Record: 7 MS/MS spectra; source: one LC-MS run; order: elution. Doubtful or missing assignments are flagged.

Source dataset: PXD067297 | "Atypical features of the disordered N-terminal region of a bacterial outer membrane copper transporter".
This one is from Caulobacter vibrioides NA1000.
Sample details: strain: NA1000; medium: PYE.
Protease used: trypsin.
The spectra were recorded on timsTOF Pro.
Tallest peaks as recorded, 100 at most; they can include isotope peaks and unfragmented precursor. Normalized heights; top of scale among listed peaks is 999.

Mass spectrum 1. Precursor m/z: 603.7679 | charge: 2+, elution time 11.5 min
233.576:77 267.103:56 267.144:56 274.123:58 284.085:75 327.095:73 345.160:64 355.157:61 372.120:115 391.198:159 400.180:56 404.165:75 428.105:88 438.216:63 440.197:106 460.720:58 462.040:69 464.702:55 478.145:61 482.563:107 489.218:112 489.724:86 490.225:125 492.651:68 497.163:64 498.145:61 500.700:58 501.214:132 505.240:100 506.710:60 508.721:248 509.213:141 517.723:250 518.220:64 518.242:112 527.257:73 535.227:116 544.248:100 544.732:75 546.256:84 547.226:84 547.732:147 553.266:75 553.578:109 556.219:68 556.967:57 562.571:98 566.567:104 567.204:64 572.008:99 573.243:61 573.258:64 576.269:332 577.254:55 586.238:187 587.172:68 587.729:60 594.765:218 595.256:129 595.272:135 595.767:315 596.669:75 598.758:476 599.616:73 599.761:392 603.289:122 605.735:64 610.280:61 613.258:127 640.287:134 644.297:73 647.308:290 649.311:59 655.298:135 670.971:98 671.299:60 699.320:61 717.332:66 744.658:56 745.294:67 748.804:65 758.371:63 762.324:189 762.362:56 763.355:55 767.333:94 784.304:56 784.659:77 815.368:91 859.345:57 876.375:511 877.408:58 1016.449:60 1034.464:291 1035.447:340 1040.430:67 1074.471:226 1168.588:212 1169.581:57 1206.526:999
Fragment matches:
- 1206.526: parent
- 876.375: y8
- 576.269: y5
- 1034.464: y10
- 647.308: y6
- 517.723: y10^2
- 508.721: y10-18^2
- 594.765: parent-18^2
- 762.324: y7
- 391.198: y3
- 509.213: y10-17^2
- 595.272: parent-18^2+i
- 595.256: parent-17^2
- 613.258: b7-18
- 489.218: y9^2
- 505.240: y4
- 544.248: y11-18^2
- 489.724: y9^2+i
- 544.732: y11-17^2
- 518.220: y10^2+i
- 1016.449: y10-18
- 859.345: y8-17
Possible peptides: {"TAGTNN[Deamidated]AANTDR": 0.95}
Modified residues: deamidation on N6
Calculated monoisotopic mass: 1205.5273 Da
Matched intensity: 38%
Bonds covered: 8 of 11
Residues whose order the peaks leave open: T1-A2, T10-R12

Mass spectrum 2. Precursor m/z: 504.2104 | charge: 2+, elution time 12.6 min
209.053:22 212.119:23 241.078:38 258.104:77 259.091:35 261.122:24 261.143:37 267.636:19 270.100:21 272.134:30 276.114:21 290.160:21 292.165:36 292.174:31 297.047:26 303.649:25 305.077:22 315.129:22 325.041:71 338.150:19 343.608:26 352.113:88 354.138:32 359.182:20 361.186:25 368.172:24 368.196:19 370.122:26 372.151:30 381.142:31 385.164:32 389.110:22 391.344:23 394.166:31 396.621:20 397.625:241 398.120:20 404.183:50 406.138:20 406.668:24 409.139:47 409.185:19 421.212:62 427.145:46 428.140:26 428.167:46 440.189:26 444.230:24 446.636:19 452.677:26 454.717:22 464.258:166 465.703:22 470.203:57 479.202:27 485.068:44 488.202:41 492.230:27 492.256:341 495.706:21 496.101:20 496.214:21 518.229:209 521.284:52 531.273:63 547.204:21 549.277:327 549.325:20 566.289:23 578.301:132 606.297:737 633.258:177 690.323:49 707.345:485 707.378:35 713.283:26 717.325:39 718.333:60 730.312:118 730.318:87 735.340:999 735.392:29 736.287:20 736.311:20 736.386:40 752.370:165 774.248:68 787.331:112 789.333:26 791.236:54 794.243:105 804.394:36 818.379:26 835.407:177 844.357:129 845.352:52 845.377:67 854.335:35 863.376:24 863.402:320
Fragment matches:
- 518.229: y6
- 633.258: y7
- 844.357: y10
- 730.312: y8
- 787.331: y9
- 845.352: y10+i
- 404.183: y4
- 385.164: y9-18^2
- 394.166: y9^2
- 272.134: y3-17
- 713.283: y8-17
- 495.706: parent-17^2
- 547.204: b6
Possible peptides: {"YGGPDGGDGGR": 0.90}
Modified residues: none
Calculated monoisotopic mass: 1006.4104 Da
Matched intensity: 13%
Bonds covered: 7 of 10
Residues whose order the peaks leave open: D8-R11

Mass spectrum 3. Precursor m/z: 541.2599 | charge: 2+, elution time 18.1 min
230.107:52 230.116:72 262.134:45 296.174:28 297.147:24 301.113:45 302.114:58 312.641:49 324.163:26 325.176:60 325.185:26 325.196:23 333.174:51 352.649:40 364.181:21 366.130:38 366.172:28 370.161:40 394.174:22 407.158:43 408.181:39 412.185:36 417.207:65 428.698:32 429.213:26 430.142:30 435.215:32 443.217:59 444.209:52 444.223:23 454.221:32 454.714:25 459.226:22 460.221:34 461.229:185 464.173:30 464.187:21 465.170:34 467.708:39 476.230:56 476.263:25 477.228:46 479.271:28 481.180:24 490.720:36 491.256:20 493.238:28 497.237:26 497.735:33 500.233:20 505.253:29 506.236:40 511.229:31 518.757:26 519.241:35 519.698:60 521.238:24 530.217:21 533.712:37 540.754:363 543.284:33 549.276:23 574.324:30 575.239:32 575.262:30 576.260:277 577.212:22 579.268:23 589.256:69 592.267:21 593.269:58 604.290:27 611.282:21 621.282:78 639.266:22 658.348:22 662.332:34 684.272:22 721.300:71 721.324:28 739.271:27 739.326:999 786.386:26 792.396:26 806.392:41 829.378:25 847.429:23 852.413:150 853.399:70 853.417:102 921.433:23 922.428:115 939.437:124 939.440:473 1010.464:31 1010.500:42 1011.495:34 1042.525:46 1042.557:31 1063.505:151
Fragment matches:
- 739.326: y6
- 939.440: y8
- 576.260: y5
- 461.229: y4
- 852.413: y7
- 853.417: y7+i
- 621.282: b6
- 230.116: b3
- 443.217: y4-18
- 444.209: y4-17
- 333.174: y3
- 301.113: internal DQG
- 370.161: y6^2
- 1010.464: y9
- 464.173: internal YDQG
- 721.324: y6-18
- 325.185: b4-18
- 497.237: y9-17^2
- 444.223: y4-18+i
- 921.433: y8-18
- 459.226: b9-17^2
Possible peptides: {"AASLYDQGKE": 0.99}
Modified residues: none
Calculated monoisotopic mass: 1080.5088 Da
Matched intensity: 46%
Bonds covered: 7 of 9
Residues whose order the peaks leave open: G8-E10

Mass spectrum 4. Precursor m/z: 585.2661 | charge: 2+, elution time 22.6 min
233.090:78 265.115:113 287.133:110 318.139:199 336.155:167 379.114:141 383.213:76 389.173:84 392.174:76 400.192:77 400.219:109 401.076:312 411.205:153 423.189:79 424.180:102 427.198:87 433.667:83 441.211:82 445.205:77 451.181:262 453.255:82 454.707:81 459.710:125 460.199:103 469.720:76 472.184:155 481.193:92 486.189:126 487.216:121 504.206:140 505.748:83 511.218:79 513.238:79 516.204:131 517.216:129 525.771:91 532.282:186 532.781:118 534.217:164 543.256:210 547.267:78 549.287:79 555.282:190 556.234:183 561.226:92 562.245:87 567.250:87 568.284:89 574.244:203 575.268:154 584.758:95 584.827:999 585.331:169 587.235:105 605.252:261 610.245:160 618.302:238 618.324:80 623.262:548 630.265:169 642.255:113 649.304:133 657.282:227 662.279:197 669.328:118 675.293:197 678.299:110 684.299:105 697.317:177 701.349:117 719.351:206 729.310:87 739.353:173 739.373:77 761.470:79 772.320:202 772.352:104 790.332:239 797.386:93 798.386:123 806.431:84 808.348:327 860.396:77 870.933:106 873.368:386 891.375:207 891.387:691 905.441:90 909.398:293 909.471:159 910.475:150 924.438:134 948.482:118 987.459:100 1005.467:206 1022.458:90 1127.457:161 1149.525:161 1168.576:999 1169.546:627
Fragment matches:
- 891.387: b9-18
- 623.262: b6
- 808.348: b8
- 909.398: b9
- 451.181: b4
- 605.252: b6-18
- 790.332: b8-18
- 618.302: y6
- 719.351: y7
- 1005.467: b10-17
- 318.139: b3-18
- 662.279: b7-18
- 336.155: b3
- 534.217: b5-18
- 701.349: y7-18
- 287.133: internal GQT
- 400.219: internal GQTL
- 481.193: internal YTDT
- 1022.458: b10
- 547.267: y5
Possible peptides: {"AYTDTAGQTLE": 0.99}
Modified residues: none
Calculated monoisotopic mass: 1168.5248 Da
Matched intensity: 27%
Bonds covered: 7 of 10
Residues whose order the peaks leave open: A1-T3, G7-Q8

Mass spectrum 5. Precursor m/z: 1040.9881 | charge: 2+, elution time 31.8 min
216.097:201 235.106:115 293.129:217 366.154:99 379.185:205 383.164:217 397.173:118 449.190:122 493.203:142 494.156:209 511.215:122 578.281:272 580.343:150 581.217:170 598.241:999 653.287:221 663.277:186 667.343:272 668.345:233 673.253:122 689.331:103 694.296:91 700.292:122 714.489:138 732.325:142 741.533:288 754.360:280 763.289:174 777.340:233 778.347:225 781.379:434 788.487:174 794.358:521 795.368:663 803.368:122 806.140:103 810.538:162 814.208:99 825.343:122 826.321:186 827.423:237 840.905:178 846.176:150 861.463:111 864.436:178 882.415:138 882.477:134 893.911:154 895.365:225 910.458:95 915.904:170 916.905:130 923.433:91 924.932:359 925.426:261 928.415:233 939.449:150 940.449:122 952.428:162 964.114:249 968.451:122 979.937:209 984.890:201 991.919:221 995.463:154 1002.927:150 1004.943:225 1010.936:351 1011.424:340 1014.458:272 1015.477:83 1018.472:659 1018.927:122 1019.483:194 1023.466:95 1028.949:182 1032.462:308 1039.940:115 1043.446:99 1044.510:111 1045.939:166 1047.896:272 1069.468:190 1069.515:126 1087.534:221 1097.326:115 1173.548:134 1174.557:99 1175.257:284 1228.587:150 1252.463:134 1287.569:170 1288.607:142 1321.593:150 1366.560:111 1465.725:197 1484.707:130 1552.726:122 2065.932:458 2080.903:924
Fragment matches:
- 598.241: y5
- 794.358: y7
- 781.379: b8
- 1032.462: parent-17^2
- 667.343: b7
- 668.345: b7+i
- 777.340: y7-17
- 778.347: y7-17+i
- 216.097: y2-18
- 1465.725: b15-18
- 864.436: b9-18
- 581.217: y5-17
- 1287.569: b13
- 939.449: b10
- 493.203: y4-18
- 882.415: b9
- 1173.548: b12
- 1069.515: b11-17
- 511.215: y4
- 940.449: b10+i
- 1552.726: b16-18
- 397.173: y3
- 1174.557: b12+i
Possible peptides: {"APSPSQVNTGFSNPVSNYQS": 0.90}
Modified residues: none
Calculated monoisotopic mass: 2079.9498 Da
Matched intensity: 26%
Bonds covered: 9 of 19
Residues whose order the peaks leave open: A1-V7, F11-S12, P14-V15, Y18-S20

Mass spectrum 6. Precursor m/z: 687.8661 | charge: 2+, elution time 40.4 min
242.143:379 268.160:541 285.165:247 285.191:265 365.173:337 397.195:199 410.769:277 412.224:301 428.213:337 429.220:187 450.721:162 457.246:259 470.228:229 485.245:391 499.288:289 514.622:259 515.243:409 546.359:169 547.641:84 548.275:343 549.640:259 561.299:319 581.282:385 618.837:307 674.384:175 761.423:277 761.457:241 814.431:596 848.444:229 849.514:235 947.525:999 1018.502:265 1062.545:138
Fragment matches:
- 947.525: y9
- 814.431: b9
- 428.213: b5
- 561.299: y5
- 761.423: y7
- 848.444: y8
- 429.220: b5+i
- 674.384: y6
- 1062.545: y10
Possible peptides: {"AGLADVSSLPVSMK": 0.90}
Modified residues: none
Calculated monoisotopic mass: 1373.7225 Da
Matched intensity: 32%
Bonds covered: 6 of 13
Residues whose order the peaks leave open: A1-A4, P10-K14

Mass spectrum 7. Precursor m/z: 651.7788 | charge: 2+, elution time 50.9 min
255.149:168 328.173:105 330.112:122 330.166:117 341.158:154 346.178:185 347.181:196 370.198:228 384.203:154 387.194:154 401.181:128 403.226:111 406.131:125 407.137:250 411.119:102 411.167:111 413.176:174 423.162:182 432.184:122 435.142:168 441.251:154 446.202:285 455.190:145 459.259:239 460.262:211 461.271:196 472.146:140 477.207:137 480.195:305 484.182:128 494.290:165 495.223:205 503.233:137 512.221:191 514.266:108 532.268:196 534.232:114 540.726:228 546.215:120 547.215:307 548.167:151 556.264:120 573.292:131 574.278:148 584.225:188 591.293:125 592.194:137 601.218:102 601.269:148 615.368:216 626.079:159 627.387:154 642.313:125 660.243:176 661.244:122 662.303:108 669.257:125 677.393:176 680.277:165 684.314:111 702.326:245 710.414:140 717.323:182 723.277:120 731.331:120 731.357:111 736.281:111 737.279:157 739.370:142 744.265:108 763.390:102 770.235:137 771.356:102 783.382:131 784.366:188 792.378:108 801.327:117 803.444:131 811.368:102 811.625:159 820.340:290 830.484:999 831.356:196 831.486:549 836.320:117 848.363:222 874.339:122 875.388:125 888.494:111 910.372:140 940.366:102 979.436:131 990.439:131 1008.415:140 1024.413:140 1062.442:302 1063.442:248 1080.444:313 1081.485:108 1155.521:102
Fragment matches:
- 1080.444: b10
- 1062.442: b10-18
- 1063.442: b10-18+i
- 702.326: b6-18
- 459.259: b4
- 346.178: b3
- 441.251: b4-18
- 411.167: y4
- 328.173: b3-18
Possible peptides: {"TMLLC[Carbamidomethyl]TGDMGFG": 0.65}